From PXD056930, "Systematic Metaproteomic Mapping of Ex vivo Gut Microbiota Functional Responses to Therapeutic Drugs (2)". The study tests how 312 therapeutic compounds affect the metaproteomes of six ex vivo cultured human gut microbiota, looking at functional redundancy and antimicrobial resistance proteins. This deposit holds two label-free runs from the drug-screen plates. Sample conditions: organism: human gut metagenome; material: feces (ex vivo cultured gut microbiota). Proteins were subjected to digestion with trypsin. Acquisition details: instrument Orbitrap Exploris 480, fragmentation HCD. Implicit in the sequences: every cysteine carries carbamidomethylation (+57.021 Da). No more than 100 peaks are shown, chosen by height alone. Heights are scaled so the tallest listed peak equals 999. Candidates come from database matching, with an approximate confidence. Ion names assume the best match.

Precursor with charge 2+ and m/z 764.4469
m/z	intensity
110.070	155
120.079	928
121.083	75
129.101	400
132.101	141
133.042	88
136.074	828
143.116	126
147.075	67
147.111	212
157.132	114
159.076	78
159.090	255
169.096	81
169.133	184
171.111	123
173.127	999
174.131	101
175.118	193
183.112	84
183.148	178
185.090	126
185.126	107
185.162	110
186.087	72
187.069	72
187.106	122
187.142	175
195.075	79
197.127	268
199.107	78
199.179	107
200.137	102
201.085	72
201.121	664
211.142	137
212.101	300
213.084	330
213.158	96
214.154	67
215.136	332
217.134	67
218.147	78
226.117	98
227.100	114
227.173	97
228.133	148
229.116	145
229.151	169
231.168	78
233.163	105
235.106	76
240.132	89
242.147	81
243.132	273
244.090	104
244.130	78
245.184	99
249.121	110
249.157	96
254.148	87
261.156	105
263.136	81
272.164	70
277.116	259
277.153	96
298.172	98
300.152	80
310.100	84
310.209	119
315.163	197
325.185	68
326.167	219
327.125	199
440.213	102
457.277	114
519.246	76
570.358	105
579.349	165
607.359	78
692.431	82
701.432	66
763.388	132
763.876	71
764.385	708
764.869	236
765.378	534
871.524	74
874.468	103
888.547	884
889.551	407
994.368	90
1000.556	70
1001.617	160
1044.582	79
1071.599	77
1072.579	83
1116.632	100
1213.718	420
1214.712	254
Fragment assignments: 147.111 -> y1; 218.147 -> y2; 579.349 -> y5; 692.431 -> y6; 888.547 -> y8; 1001.617 -> y9; 1213.718 -> y11; 607.359 -> y11++; 201.121 -> b2; 315.163 -> b3; 129.101 -> y1-H2O; 200.137 -> y2-H2O; 871.524 -> y8-NH3; 183.112 -> b2-H2O; 173.127 -> a2; 310.209 -> int IPV; 325.185 -> int INP; 326.167 -> int PDI; 327.125 -> int NPD; 440.213 -> int INPD; 457.277 -> int PVIF; 570.358 -> int PVIFL; 120.079 -> Imm-F; 121.083 -> Imm-F iso1; 174.131 -> a2 iso1; 889.551 -> y8 iso1; 1214.712 -> y11 iso1
Best candidate: SINPDIPVIFLTAK, probability 0.99
Modified residues: none; Monoisotopic mass: 1526.8708 Da; Precursor error: +5.5 ppm; Share of listed intensity explained: 41%; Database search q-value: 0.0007; Neutral mass: 1526.879 Da